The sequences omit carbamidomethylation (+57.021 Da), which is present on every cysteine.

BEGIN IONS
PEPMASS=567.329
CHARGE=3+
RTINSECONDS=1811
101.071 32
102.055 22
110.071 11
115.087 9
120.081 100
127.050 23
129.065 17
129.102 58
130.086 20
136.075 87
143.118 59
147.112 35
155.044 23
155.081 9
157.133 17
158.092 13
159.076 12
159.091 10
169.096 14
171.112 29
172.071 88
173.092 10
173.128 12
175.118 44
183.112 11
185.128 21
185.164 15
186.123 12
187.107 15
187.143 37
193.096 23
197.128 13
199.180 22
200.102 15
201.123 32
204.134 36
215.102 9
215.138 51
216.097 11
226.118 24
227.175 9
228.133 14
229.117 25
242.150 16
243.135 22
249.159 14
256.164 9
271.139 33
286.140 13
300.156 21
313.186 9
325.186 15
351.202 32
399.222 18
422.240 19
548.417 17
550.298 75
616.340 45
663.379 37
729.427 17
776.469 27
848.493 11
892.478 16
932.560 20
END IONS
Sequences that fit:
1. GNVVDLAVGVIIGAAFGK (0.99)
Modifications: none | Molecular formula: C78H130N20O22 | Bonds covered: 10 of 17 | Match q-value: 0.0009 | Precursor neutral mass: 1698.965 Da | Order not fixed by the main ion series: G1-N2, V4-V8, G9-V10, G13-A14
Identified fragments: {"147.112": "y1", "204.134": "y2", "351.202": "y3", "422.240": "y4", "550.298": "y6", "663.379": "y7", "776.469": "y8", "932.560": "y10", "172.071": "b2", "271.139": "b3", "129.102": "y1-H2O", "130.086": "y1-NH3", "186.123": "y2-H2O", "187.107": "y2-NH3", "155.044": "b2-NH3", "200.102": "int GAA", "228.133": "int AVG", "242.150": "int IGA", "256.164": "int VGV", "300.156": "int DLA", "313.186": "int NVV", "399.222": "int VDLA", "120.081": "Imm-F"}

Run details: The protease used was trypsin. Which instrument and fragmentation? Q Exactive HF and HCD.